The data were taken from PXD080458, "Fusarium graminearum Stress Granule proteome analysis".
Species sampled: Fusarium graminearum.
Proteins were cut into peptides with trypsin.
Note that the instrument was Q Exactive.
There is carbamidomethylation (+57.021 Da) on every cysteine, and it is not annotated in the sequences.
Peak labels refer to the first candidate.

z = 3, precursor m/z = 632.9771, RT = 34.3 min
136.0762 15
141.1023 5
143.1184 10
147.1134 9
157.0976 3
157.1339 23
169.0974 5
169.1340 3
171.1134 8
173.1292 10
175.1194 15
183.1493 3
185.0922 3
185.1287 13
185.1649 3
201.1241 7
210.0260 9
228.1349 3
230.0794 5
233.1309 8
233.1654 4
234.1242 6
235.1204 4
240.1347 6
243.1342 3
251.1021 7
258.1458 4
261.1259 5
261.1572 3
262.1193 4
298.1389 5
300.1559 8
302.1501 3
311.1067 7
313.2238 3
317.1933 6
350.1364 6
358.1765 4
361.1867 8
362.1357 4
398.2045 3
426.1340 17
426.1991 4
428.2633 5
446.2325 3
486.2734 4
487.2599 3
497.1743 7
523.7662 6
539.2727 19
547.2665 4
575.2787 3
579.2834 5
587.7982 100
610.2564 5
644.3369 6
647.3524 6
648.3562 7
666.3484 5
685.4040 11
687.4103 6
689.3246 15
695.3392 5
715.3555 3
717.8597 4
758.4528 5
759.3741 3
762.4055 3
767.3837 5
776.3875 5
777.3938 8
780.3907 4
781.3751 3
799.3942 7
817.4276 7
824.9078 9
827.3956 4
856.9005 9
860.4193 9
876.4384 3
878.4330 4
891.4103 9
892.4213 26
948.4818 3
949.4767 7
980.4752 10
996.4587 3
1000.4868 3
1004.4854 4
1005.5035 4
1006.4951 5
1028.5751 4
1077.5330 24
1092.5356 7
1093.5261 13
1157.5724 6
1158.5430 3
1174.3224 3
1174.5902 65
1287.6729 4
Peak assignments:
y1+ 175.1194
y3+ 317.1933
y4+ 446.2325
y5+ 575.2787
y6+ 689.3246
y7+ 817.4276
y8+ 980.4752
y9+ 1077.5330
y9++ 539.2727
y10+ 1174.5902
y10++ 587.7982
y11+ 1287.6729
y11++ 644.3369
y12++ 717.8597
y13++ 799.3942
y14++ 856.9005
y15++ 892.4213
b2+ 185.1287
b3+ 300.1559
b5+ 610.2564
y10-NH3+ 1157.5724
y10-NH3++ 579.2834
y14-CH4SO++ 824.9078
y15-CH4SO++ 860.4193
a2+ 157.1339
int(M[Oxidation]L-CO) 233.1309
int(M[Oxidation]L) 261.1259
int(YM[Oxidation]) 311.1067
int(ADY) 350.1364
int(PPY) 358.1765
int(DYM[Oxidation]) 426.1340
int(PPYK) 486.2734
int(ADYM[Oxidation]) 497.1743
imm Y 136.0762
Candidates:
* LADYM[Oxidation]LPPYKNEEAAR - 99%
PTMs: oxidation on M5
Elemental formula: C84H129N21O27S
Precursor error: +0.4 ppm
Share of listed intensity explained: 59%
From protein: quinol--cytochrome-c reductase (FUG_LOCUS145488, A0A4E9DXK9)
Position in protein: 200-215
Species: Gibberella zeae
Neutral mass: 1895.909 Da
Residues the ladder does not order: none